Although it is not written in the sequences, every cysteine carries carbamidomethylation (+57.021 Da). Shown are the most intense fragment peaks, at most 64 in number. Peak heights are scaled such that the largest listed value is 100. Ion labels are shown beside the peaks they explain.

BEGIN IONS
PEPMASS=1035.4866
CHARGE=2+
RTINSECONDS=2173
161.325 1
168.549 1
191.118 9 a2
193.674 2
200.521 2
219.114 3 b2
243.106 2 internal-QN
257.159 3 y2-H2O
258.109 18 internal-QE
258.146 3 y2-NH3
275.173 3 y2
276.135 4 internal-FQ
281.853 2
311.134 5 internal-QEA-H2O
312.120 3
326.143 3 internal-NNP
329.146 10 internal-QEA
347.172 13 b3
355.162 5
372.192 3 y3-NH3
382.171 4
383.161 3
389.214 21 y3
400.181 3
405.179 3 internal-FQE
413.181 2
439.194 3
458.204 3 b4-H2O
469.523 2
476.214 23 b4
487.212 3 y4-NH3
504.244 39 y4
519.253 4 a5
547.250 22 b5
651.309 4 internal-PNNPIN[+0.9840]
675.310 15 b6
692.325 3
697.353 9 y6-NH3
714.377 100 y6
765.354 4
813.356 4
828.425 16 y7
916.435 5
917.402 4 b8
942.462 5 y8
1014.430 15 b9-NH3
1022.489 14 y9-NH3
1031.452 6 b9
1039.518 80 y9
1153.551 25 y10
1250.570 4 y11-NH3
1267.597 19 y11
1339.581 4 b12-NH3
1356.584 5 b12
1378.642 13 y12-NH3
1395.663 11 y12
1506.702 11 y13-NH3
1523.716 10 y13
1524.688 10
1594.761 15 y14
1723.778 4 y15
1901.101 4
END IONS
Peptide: AFQEAQQNNPNNPIN[+0.9840]NQK [0.95]
Modified residues: deamidation on N15
Formula: C86H132N28O32
Share of listed intensity explained: 90%
Backbone bonds with an ion: 14 of 17
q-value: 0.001
From protein: 3-dehydroquinate dehydratase (aroQ, A0A086RT26)
Taxon: Helicobacter pylori
Order not fixed by the main ion series: A1-F2, P13-I14, Q17-K18

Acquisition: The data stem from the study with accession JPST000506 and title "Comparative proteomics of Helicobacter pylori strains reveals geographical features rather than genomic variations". Sample details: organism: Helicobacter pylori. Proteins were proteolysed with trypsin.